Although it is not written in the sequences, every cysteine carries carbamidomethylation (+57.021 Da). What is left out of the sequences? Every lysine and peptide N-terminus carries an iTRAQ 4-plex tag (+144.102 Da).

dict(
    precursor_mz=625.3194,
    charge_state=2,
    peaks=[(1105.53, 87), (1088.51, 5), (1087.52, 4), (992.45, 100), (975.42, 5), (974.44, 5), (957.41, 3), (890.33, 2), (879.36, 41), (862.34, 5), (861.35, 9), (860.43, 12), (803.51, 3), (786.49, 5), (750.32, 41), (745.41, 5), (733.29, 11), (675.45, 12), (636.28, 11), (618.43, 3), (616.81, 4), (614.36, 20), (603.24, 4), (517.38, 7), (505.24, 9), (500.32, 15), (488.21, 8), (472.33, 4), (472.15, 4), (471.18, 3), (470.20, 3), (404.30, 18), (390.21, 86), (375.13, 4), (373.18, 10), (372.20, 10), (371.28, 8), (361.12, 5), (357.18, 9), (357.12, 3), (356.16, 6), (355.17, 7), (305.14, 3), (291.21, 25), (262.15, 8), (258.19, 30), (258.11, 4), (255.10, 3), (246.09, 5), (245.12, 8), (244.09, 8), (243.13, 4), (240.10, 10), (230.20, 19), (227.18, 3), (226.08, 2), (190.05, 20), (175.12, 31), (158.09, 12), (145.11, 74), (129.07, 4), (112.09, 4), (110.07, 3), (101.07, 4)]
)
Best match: ILENMDQSR (99%)
Calculated mass: 1248.6254 Da
Precursor mass error: -0.9 ppm
Bonds covered: 8 of 8
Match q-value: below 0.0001
Taxon: Mus musculus
Order not shown by the fragments: none
Matched peaks:
101.07 → immonium Q
112.09 → immonium R-17
145.11 → intact tag
158.09 → y1-17
175.12 → y1
226.08 → int. EN-18
230.20 → a1
243.13 → int. LE
244.09 → int. EN
245.12 → y2-17
246.09 → int. NM
258.19 → b1
262.15 → y2
357.12 → int. ENM-18
357.18 → int. LEN
361.12 → int. NMD
371.28 → b2
372.20 → y3-18
373.18 → y3-17
375.13 → int. ENM
390.21 → y3
472.33 → a3
488.21 → y4-17
500.32 → b3
505.24 → y4
614.36 → b4
616.81 → precursor-17(2+)
636.28 → y5
733.29 → y6-17
745.41 → b5
750.32 → y6
860.43 → b6
861.35 → y7-18
862.34 → y7-17
879.36 → y7
974.44 → y8-18
975.42 → y8-17
992.45 → y8

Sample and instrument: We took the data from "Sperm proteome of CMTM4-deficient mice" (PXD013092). Sample: Mus musculus. The sample: material: sperm; itraq mix: Cmtm4 knockout and wild type. The proteins underwent trypsin digestion. What were the spectra measured on? Q Exactive.